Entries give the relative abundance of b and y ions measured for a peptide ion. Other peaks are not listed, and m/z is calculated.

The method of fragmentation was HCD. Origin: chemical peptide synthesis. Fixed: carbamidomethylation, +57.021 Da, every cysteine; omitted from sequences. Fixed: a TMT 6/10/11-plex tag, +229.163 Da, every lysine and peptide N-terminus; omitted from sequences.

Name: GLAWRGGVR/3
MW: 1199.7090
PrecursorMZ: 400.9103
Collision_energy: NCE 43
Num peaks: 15
175.119 83 y1
272.669 2 y5^2+
274.187 5 y2
287.192 57 b1
331.209 11 y3
365.709 5 y6^2+
388.230 71 y4
400.276 100 b2
401.228 11 y7^2+
407.250 7 b5^2+
435.761 5 b6^2+
457.770 3 y8^2+
464.272 16 b7^2+
471.313 64 b3
657.392 5 b4

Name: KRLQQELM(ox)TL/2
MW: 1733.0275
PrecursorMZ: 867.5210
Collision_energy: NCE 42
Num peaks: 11
132.102 5 y1
233.150 12 y2
556.869 19 b5^2+
587.428 9 b1
621.390 100 b6^2+
677.932 30 b7^2+
751.450 3 b8^2+
984.672 3 b4
1112.730 3 b5
1241.773 8 b6
1354.857 4 b7

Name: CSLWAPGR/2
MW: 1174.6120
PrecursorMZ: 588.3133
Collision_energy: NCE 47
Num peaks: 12
175.119 100 y1
232.140 3 y2
329.193 17 y3
390.201 14 b1
400.230 8 y4
477.233 26 b2
586.310 3 y5
590.317 25 b3
699.394 2 y6
776.396 5 b4
786.426 3 y7
847.433 1 b5

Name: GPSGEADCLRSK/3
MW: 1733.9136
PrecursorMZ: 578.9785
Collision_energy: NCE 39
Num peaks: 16
287.192 19 b1
366.750 4 y4^2+
376.276 15 y1
446.765 100 y5^2+
463.308 42 y2
471.276 4 b3
528.298 12 b4
539.797 27 y7^2+
632.829 4 y9^2+
636.814 8 b10^2+
657.341 27 b5
676.346 4 y10^2+
724.872 23 y11^2+
728.378 8 b6
843.405 38 b7
1003.435 4 b8

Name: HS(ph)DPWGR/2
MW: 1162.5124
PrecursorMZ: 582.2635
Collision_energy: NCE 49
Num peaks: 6
175.119 29 y1
232.140 10 y2
367.229 11 b1
418.220 4 y3
515.273 100 y4
649.254 1 b3

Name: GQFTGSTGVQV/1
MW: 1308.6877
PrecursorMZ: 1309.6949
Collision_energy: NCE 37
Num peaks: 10
246.145 6 y2
287.192 39 b1
415.250 100 b2
562.319 66 b3
663.366 51 b4
720.388 38 b5
807.420 34 b6
908.468 26 b7
965.489 52 b8
1064.557 16 b9

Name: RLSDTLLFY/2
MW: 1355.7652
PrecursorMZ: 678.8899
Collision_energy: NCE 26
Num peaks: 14
182.081 8 y1
329.150 33 y2
351.211 13 b4^2+
386.271 1 b1
401.735 4 b5^2+
442.234 2 y3
458.277 20 b6^2+
514.819 87 b7^2+
588.353 100 b8^2+
701.414 11 b4
802.462 3 b5
915.546 17 b6
1028.630 40 b7
1175.699 6 b8